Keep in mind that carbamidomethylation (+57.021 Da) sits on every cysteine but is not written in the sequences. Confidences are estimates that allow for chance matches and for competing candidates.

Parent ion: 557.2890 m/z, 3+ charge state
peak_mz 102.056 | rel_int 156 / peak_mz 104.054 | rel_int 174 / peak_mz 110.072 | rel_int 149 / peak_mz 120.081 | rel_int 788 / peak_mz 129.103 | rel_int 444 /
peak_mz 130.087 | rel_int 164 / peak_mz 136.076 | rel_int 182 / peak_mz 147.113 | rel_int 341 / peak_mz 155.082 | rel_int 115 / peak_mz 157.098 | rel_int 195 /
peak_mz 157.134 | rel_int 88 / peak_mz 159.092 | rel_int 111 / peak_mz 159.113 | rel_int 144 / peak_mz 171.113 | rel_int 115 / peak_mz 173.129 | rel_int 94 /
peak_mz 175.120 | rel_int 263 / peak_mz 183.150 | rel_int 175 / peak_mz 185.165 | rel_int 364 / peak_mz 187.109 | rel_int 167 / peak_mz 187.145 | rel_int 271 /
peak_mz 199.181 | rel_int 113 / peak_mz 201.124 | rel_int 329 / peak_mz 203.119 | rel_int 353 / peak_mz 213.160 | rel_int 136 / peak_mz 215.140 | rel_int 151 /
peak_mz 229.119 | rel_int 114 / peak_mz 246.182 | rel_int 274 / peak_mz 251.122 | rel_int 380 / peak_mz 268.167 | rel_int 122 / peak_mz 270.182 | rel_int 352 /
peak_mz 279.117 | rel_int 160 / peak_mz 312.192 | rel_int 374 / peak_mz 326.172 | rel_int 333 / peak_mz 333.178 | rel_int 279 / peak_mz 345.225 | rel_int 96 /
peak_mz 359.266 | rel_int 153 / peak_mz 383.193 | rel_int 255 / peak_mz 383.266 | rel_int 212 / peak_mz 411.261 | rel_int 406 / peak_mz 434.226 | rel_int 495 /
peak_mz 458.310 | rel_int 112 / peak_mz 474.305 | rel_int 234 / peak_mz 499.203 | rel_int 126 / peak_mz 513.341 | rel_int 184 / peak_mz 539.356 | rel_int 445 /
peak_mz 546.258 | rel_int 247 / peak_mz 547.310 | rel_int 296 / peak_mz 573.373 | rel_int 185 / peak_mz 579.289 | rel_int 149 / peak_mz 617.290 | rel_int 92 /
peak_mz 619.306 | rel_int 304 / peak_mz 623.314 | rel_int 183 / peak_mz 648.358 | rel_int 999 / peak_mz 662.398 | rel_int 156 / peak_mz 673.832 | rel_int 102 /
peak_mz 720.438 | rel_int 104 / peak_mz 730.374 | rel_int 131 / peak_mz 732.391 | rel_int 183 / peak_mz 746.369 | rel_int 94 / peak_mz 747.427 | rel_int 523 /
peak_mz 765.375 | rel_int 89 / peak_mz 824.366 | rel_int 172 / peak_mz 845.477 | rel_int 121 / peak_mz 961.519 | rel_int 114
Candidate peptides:
1. FMYGPLDVVTLTGEK (99%)
Modified residues: none
Calculated monoisotopic mass: 1668.8433 Da
Precursor error: +1.1 ppm
Species: Homo sapiens
Measured neutral mass: 1668.845 Da
Order taken from the database: F1-M2, Y3-G4, P5-L6, G13-E14
Fragment annotation:
102.056 → imm. E
104.054 → imm. M
120.081 → imm. F
129.103 → y1-H2O
130.087 → y1-NH3
136.076 → imm. Y
147.113 → y1
251.122 → a2
268.167 → int GPL
279.117 → b2
326.172 → int PLD
333.178 → y3
383.193 → int GPLD
434.226 → y4
499.203 → b4
547.310 → y5
648.358 → y6
747.427 → y7
824.366 → b7
961.519 → y9

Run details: The sample analysed here came from Homo sapiens. Sample details: material: kidney tissue; method: LC-MS/MS, Q Exactive HF. Proteolysis was carried out with trypsin. The data were collected using HCD fragmentation.